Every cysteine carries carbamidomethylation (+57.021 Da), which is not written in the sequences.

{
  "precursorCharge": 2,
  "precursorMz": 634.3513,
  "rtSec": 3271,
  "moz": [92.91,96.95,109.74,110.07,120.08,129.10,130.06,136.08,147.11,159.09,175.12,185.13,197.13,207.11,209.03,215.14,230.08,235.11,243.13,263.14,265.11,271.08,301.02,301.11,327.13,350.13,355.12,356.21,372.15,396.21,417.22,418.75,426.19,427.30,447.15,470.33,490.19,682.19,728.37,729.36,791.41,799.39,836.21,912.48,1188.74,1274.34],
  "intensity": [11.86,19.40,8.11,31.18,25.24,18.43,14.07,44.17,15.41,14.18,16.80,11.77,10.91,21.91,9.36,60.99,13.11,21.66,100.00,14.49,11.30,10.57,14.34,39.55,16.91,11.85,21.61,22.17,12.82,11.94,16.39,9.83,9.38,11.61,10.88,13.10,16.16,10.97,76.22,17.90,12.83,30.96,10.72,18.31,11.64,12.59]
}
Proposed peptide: LEILAPVDNAGR
Probability correct: 99%
PTMs: none
Chemical formula: C55H94N16O18
Error: -4.1 ppm
Matched intensity: 41%
From protein: Isoleucine--tRNA ligase (ileS, A0A0K2G8W7)
Organism: Nitrospira moscoviensis
Precursor neutral mass: 1266.688 Da
Order not shown by the fragments: L1-E2, P6-D8, N9-G11
Ion assignments: y1+ at 175.12 | a2+ at 215.14 | b2+ at 243.13 | DNA internal at 301.11 | b3+ at 356.21 | y4+ at 417.22 | PVDN internal at 426.19 | y7+ at 728.37 | y8+ at 799.39 | y9+ at 912.48

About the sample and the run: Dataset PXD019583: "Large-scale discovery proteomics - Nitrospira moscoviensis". The material is from Nitrospira moscoviensis. Sample details: run type: fraction series; strain: M-1; genome: NZ_CP011801.1; material: cells; medium: NOB mineral salts medium with nitrite; setting: membrane bioreactor, steady state; extract: soluble protein fraction, high pH reversed-phase fractionated; fraction: high pH fraction 8. Proteins were subjected to digestion with trypsin. Instrument | Q Exactive.